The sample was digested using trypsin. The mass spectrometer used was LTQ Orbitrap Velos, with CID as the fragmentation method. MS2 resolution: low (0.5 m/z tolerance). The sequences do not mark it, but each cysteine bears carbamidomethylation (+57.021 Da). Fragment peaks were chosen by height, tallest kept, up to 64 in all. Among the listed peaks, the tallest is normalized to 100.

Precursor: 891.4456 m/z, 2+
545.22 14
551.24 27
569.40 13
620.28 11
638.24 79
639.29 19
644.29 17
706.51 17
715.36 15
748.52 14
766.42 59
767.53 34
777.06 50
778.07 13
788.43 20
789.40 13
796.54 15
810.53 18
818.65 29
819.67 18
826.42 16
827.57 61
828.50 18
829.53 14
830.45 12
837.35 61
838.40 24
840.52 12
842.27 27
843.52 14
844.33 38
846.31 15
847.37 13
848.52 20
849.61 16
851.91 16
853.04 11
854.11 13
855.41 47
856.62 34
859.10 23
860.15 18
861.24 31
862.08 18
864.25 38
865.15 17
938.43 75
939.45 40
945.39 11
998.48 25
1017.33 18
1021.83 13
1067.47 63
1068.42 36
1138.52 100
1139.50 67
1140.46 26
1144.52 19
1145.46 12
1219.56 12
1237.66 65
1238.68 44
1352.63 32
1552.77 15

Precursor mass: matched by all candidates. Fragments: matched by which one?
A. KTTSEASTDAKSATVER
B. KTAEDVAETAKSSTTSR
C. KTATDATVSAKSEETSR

B. Matched b and y ions per candidate: 4 for A, 19 for B and 4 for C.

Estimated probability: 0.99
Peak identities:
551.24 y5
638.24 y6
766.42 y7
837.35 y8
938.43 y9
1067.47 y10
1138.52 y11
1237.66 y12
1352.63 y13
1552.77 y15
777.06 y15^2
827.57 y16^2
545.22 b5
644.29 b6
715.36 b7
844.33 b8
945.39 b9
1144.52 b11
620.28 y6-H2O
1219.56 y12-H2O
826.42 b8-H2O
998.48 b10-H2O
639.29 y6+i
767.53 y7+i
838.40 y8+i
939.45 y9+i
1068.42 y10+i
1139.50 y11+i
1145.46 b11+i
1238.68 y12+i